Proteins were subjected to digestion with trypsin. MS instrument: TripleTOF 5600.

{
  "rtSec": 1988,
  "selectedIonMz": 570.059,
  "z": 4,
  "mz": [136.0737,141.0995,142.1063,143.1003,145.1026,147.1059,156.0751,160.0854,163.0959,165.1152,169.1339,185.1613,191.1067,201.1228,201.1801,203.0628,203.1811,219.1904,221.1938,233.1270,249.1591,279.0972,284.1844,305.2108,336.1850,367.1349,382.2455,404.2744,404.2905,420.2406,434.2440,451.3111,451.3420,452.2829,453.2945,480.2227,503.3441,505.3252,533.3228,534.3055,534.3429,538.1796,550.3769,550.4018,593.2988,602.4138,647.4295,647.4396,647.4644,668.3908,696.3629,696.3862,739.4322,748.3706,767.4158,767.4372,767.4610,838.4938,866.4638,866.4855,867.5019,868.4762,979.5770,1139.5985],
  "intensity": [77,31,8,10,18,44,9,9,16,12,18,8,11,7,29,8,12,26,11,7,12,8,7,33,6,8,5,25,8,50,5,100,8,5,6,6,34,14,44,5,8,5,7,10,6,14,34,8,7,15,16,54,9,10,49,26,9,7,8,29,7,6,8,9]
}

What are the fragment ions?
136.0737 -> immonium Y | 279.0972 -> int YD | 305.2108 -> intact tag | 420.2406 -> b1 | 451.3111 -> y1 | 505.3252 -> a2 | 533.3228 -> b2 | 550.3769 -> y2 | 647.4396 -> y3 | 668.3908 -> a3 | 696.3862 -> b3 | 739.4322 -> a4 | 767.4158 -> b4 | 838.4938 -> a5 | 866.4855 -> b5 | 979.5770 -> b6

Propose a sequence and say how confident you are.
(itraq8)-DLYAVIYDSDGNPVK(itraq8)
Conf.: 99%

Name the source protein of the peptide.
Phosphoesterase (TEU_07980, A0A097QUY6), residues 563 to 577.

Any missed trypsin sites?
The peptide contains none.

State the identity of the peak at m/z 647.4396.
m/z 647.4396 is y3: the last 3 residues (PVK), charge 1+.